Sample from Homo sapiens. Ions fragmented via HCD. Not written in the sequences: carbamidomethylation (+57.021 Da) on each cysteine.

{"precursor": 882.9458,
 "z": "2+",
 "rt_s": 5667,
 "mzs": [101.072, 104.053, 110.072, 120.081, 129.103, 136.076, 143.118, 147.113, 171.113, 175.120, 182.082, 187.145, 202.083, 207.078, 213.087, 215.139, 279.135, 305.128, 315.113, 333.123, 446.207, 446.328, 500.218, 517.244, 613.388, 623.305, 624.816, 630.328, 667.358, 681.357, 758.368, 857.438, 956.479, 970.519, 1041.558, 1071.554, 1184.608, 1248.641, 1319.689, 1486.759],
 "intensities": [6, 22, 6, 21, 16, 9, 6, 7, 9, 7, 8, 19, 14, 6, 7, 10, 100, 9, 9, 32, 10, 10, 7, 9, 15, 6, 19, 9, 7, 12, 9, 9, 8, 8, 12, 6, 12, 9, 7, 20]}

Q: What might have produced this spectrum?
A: NSMIALVDNLASKEPY, probability 0.99

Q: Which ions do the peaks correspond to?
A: 182.082: y1; 279.135: y2; 623.305: y5; 1248.641: y11; 1319.689: y12; 202.083: b2; 333.123: b3; 446.207: b4; 517.244: b5; 630.328: b6; 1071.554: b10; 1486.759: b14; 315.113: b3-H2O; 500.218: b5-NH3; 305.128: a3; 104.053: immonium M; 136.076: immonium Y

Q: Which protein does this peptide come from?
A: Unconventional myosin-Id (MYO1D, O94832), residues 570 to 585.

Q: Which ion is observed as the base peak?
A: Assignment for m/z 279.135: y2, i.e. the last 2 residues (PY), charge 1+.

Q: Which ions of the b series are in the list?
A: b2, b3, b4, b5, b6, b10 and b14.

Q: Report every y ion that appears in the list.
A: y1, y2, y5, y11 and y12.